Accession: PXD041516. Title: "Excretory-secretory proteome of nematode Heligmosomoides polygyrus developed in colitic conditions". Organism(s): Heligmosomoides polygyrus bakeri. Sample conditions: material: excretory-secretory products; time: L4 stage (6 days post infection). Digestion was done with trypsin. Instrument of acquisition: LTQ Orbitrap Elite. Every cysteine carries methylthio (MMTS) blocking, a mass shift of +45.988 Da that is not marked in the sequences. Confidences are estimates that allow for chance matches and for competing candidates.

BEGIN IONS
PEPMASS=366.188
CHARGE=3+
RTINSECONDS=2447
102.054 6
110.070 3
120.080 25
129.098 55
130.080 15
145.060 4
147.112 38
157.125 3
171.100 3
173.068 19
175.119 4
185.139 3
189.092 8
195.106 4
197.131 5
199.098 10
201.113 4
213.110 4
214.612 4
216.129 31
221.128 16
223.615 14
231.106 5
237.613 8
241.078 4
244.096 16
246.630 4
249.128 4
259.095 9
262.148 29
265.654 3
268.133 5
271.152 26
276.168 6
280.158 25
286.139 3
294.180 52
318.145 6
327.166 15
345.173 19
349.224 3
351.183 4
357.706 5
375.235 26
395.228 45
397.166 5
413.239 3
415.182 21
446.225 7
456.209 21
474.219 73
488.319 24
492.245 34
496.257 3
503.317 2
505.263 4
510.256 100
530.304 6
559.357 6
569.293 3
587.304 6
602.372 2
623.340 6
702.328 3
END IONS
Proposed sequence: SKEEIDTFK - 99%
Modifications: none
Molecular formula: C48H77N11O18
Intensity explained: 52%
Cleavages seen: 7 of 8
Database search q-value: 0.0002
Order not fixed by the main ion series: K2-E3
Matched peaks: 147.112 y1+ +K; 294.180 y2+ +F; 395.228 y3+ +T; 510.256 y4+ +D; 623.340 y5+ +I; 505.263 y8++ +KEE; 345.173 b3+ +SKE; 474.219 b4+ +E; 237.613 b4++; 587.304 b5+ +I; 702.328 b6+ +D; 276.168 y2-H2O+; 492.245 y4-H2O+; 246.630 y4-H2O++; 496.257 y8-H2O++; 327.166 b3-H2O+; 456.209 b4-H2O+; 569.293 b5-H2O+; 446.225 a4+; 102.054 imm E; 120.080 imm F